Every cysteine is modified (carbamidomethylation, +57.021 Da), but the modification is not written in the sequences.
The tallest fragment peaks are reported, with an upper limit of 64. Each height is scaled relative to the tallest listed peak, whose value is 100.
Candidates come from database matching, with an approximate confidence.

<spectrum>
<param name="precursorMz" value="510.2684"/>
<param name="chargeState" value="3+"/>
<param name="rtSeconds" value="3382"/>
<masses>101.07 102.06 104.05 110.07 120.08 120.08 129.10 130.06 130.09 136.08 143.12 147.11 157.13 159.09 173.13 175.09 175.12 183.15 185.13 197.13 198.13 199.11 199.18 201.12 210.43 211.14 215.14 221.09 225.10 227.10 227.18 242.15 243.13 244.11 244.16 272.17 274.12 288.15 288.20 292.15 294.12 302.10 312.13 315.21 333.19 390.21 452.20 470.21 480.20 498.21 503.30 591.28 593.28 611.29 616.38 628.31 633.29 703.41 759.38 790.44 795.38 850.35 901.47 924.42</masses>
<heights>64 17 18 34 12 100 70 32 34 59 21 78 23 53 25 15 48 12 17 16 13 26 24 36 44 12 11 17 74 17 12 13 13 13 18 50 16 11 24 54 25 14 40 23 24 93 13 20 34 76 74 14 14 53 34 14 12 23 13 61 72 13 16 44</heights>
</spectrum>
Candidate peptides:
* SHSWIQSSIIGWK (prob. 99%)
Modifications: none | Theoretical neutral mass: 1527.7834 Da | Precursor mass error: -0.0 ppm | Bonds covered: 11 of 12 | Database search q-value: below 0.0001 | From protein: mannose-1-phosphate guanylyltransferase (LOC116298247, A0A6P8I3R2) | Location: 299-311 | Order taken from the database: S1-H2
Fragment matches:
  101.07 imm Q
  110.07 imm H
  129.10 y1-H2O
  130.09 y1-NH3
  147.11 y1
  159.09 imm W
  173.13 SI-CO internal
  199.18 II-CO internal
  201.12 SI internal
  225.10 b2
  227.18 II internal
  242.15 IQ internal
  244.11 GW internal
  274.12 SW internal
  288.15 SSI internal
  294.12 b3-H2O
  312.13 b3
  333.19 y2
  390.21 y3
  470.21 a4
  480.20 b4-H2O
  498.21 b4
  503.30 y4
  593.28 b5-H2O
  611.29 b5
  616.38 y5
  703.41 y6
  790.44 y7
  901.47 y8-NH3

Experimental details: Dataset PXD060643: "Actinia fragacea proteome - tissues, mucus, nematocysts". Species of origin: Actinia fragacea. The sample: material: nematocysts; extract: SDT buffer protein extract, trypsin digest. The digestion used trypsin. For these measurements the instrument was Q Exactive HF.